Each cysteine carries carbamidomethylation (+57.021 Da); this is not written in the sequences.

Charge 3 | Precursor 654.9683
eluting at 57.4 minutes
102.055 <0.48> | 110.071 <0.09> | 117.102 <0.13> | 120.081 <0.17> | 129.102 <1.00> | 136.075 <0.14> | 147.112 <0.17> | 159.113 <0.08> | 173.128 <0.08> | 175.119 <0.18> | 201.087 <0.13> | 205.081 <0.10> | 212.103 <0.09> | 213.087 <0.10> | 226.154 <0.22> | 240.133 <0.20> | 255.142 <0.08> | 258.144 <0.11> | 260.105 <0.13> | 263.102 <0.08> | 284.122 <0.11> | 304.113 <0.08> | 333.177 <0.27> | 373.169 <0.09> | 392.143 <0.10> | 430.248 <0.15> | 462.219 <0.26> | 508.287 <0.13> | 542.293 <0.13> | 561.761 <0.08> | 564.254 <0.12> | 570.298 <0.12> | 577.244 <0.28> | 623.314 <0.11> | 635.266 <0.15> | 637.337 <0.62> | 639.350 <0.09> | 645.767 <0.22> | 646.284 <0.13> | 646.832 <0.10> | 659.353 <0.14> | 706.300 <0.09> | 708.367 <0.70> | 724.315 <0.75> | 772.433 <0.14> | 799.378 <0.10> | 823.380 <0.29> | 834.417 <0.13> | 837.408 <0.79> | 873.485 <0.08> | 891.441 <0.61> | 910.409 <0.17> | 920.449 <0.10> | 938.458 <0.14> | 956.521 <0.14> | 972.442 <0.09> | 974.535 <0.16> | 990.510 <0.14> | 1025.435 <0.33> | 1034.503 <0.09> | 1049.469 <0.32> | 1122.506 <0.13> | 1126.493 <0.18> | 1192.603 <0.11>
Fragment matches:
- y2, 205.081
- y3, 333.177
- y4, 462.219
- y5, 577.244
- y6, 724.315
- y7, 823.380
- y8, 910.409
- y9, 1025.435
- y10, 1126.493
- b3, 212.103
- b6, 508.287
- b8, 708.367
- b9, 837.408
- b10, 938.458
- y6-H2O, 706.300
- b10-H2O, 920.449
- b12-H2O, 1122.506
- b12-H2O^2, 561.761
- internal AE, 201.087
- internal PK, 226.154
- internal EK-H2O, 240.133
- internal EK, 258.144
- internal FD, 263.102
- internal TN[+0.9840]S, 304.113
- internal DEK, 373.169
- internal FDE, 392.143
- imm E, 102.055
- imm F, 120.081
Likeliest peptide: GGPKPAEAETN[+0.9840]SVFDEKDA
Assignment confidence: confident
Mods: deamidation on N11
Molecular formula: C83H127N21O34
Precursor mass error: -1.2 ppm
Matched intensity: 50%
Bonds covered: 12 of 18
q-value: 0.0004
Order not shown by the fragments: G1-P3, K4-A6, E7-A8, D18-A19

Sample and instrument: Digestion enzyme: trypsin. Acquisition details: instrument Orbitrap Exploris 480, fragmentation HCD.